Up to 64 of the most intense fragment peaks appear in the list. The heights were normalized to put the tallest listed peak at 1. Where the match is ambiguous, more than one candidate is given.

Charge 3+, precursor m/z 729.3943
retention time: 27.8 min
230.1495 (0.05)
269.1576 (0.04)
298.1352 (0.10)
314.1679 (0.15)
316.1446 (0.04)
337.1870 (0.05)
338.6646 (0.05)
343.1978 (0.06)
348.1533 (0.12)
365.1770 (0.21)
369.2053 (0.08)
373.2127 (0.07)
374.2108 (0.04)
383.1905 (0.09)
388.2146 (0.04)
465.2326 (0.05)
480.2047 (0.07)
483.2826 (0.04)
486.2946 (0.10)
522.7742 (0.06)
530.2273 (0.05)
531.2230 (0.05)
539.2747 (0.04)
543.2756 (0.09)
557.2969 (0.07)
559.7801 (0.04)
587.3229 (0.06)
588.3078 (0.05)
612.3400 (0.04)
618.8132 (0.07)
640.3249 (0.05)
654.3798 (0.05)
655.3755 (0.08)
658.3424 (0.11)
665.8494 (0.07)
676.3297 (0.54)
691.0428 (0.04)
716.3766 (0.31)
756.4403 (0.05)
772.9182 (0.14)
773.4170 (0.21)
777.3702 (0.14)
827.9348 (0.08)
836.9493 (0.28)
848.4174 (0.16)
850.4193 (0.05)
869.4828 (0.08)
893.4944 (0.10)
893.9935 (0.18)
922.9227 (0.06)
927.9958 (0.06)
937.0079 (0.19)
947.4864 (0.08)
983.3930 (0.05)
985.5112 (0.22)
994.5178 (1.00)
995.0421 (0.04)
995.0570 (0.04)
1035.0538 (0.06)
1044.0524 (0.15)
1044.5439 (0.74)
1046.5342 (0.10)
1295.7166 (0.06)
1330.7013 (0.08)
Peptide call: VVDSLQLTGTKPVATPVDW[Dioxidation]K
Confidence: 90%
Other possibilities: none close
Molecular formula: C98H160N24O32
Theoretical neutral mass: 2185.1630 Da
Error: -0.9 ppm
Cleavages seen: 15 of 19
Observed mass: 2185.161 Da
Assigned peaks:
230.1495  int. TK
314.1679  b3
338.6646  y5(2+)
343.1978  int. QLT
348.1533  y2-17
365.1770  y2
383.1905  b4-18
465.2326  y8-18(2+)
480.2047  y3
522.7742  y9(2+)
530.2273  int. PVDW[Dioxidation]
665.8494  y12(2+)
676.3297  y5
716.3766  y13(2+)
772.9182  y14(2+)
773.4170  y14(2+)+i
777.3702  y6
827.9348  y15-18(2+)
836.9493  y15(2+)
848.4174  y7
893.4944  y16(2+)
893.9935  y16(2+)+i
927.9958  y17-18(2+)
937.0079  y17(2+)
947.4864  y8
985.5112  y18-18(2+)
994.5178  y18(2+)
1035.0538  y19-18(2+)
1044.0524  y19(2+)
1044.5439  y9
1330.7013  y12

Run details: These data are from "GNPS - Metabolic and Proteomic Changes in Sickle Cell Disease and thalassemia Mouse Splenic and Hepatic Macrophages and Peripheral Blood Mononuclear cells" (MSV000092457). Biological source: Mus musculus. Cleaved with trypsin. Data were collected on timsTOF Pro 2.